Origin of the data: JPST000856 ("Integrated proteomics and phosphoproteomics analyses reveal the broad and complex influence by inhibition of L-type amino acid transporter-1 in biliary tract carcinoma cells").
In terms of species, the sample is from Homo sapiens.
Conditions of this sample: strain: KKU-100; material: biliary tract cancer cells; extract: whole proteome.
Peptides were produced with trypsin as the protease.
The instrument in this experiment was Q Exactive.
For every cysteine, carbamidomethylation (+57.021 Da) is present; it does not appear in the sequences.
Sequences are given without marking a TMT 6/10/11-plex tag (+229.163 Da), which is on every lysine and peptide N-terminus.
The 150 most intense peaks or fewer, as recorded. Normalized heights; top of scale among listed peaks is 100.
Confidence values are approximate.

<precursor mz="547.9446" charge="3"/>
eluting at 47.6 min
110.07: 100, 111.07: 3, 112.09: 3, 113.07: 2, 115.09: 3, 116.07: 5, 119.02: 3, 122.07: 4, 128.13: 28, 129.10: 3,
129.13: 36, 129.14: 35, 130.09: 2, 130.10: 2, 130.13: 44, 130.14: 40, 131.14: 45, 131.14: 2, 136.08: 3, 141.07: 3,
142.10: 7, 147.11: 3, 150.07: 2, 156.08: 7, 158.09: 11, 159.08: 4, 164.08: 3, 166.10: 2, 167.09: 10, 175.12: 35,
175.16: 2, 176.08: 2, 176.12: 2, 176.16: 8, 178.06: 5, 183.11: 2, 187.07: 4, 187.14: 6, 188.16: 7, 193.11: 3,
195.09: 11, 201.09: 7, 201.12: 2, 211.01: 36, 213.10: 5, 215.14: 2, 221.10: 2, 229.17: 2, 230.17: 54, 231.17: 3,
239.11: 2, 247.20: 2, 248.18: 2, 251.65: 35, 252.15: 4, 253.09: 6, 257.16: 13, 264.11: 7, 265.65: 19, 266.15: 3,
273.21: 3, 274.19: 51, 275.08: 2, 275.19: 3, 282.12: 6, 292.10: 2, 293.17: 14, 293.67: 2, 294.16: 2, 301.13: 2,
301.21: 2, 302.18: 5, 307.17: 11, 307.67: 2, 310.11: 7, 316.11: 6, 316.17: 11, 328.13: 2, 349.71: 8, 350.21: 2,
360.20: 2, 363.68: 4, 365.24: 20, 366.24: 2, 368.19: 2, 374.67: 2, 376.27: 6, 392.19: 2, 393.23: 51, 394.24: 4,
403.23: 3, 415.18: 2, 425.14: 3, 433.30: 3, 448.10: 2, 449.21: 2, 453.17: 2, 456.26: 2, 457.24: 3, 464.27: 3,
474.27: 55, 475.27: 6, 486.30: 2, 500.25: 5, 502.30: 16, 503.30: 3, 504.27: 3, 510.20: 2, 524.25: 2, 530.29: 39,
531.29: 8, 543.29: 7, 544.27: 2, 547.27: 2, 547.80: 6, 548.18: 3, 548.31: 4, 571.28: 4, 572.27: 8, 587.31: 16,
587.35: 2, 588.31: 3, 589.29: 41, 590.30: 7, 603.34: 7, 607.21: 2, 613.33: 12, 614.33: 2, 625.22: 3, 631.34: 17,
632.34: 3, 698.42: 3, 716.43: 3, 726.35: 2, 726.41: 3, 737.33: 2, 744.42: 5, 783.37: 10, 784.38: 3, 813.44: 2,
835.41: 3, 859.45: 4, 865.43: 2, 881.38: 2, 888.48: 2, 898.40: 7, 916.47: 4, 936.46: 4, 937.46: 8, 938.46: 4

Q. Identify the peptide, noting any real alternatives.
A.
  YHTIN(deam)GHN(deam)AEVR (confidence 99%)

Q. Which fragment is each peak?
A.
| m/z | ion |
|---|---|
| 110.07 | immonium H |
| 111.07 | immonium H isotope |
| 112.09 | immonium R-NH3 |
| 128.13 | tag reporter |
| 129.13 | tag reporter |
| 129.14 | tag reporter |
| 130.13 | tag reporter |
| 130.14 | tag reporter |
| 131.14 | tag reporter |
| 131.14 | tag reporter |
| 136.08 | immonium Y |
| 158.09 | y1-NH3 |
| 159.08 | int. N(deam)A-CO |
| 167.09 | int. GH-CO |
| 175.12 | y1 |
| 176.12 | y1 isotope |
| 187.07 | int. N(deam)A |
| 187.14 | int. TI-CO |
| 195.09 | int. GH |
| 201.09 | int. AE |
| 215.14 | int. TI |
| 221.10 | int. HT-H2O |
| 230.17 | tag ion |
| 231.17 | tag ion isotope |
| 239.11 | int. HT |
| 253.09 | int. HN(deam) |
| 257.16 | y2-NH3 |
| 265.65 | b2++ |
| 266.15 | b2++ isotope |
| 274.19 | y2 |
| 275.19 | y2 isotope |
| 307.17 | b3-H2O++ |
| 307.67 | b3-H2O++ isotope |
| 310.11 | int. N(deam)GH |
| 316.11 | int. N(deam)AE |
| 316.17 | b3++ |
| 363.68 | y6++ |
| 365.24 | a1 |
| 366.24 | a1 isotope |
| 392.19 | y7++ |
| 393.23 | b1 |
| 394.24 | b1 isotope |
| 403.23 | y3 |
| 415.18 | int. N(deam)AEV |
| 425.14 | int. N(deam)GHN(deam) |
| 453.17 | int. HN(deam)AE |
| 456.26 | y4-H2O |
| 457.24 | y4-NH3 |
| 474.27 | y4 |
| 475.27 | y4 isotope |
| 502.30 | a2 |
| 503.30 | a2 isotope |
| 530.29 | b2 |
| 531.29 | b2 isotope |
| 571.28 | y5-H2O |
| 572.27 | y5-NH3 |
| 589.29 | y5 |
| 590.30 | y5 isotope |
| 603.34 | a3 |
| 613.33 | b3-H2O |
| 614.33 | b3-H2O isotope |
| 631.34 | b3 |
| 632.34 | b3 isotope |
| 716.43 | a4 |
| 726.35 | y6 |
| 726.41 | b4-H2O |
| 744.42 | b4 |
| 783.37 | y7 |
| 784.38 | y7 isotope |
| 859.45 | b5 |
| 881.38 | y8-NH3 |
| 888.48 | a6 |
| 898.40 | y8 |
| 916.47 | b6 |

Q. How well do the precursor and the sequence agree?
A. theoretical_mz=547.9443; error=+0.6 ppm.

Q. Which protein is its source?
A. Heterogeneous nuclear ribonucleoproteins A2/B1 (HNRNPA2B1, P22626), residues 174 to 185.

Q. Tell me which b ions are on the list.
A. b1, b2, b3, b4, b5 and b6.

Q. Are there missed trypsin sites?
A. There are none.